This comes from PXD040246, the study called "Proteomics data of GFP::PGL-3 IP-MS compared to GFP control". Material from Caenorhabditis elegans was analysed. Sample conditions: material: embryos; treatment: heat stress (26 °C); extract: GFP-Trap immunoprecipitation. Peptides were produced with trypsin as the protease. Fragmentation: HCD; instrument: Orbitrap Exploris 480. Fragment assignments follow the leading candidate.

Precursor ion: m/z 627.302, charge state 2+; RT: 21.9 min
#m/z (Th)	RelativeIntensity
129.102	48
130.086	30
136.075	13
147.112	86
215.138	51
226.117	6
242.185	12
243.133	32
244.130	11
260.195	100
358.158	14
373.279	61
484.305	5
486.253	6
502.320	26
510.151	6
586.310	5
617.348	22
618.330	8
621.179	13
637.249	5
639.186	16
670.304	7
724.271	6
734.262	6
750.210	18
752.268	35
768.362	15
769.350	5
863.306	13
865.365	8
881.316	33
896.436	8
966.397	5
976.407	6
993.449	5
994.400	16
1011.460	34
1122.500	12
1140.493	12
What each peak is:
m/z 147.112: y1
m/z 260.195: y2
m/z 373.279: y3
m/z 502.320: y4
m/z 617.348: y5
m/z 896.436: y7
m/z 1011.460: y8
m/z 1140.493: y9
m/z 243.133: b2
m/z 358.158: b3
m/z 486.253: b4
m/z 637.249: b5
m/z 752.268: b6
m/z 881.316: b7
m/z 994.400: b8
m/z 129.102: y1-H2O
m/z 130.086: y1-NH3
m/z 242.185: y2-H2O
m/z 484.305: y4-H2O
m/z 993.449: y8-H2O
m/z 1122.500: y9-H2O
m/z 734.262: b6-H2O
m/z 863.306: b7-H2O
m/z 215.138: a2
m/z 966.397: a8
m/z 244.130: int. DK
Suggested sequence: IEDKC(triox)DEILK (prob. 0.90)
Modifications: trioxidation on C5; Chemical formula: C51H88N12O22S; Monoisotopic mass: 1252.5857 Da; Organism: Caenorhabditis elegans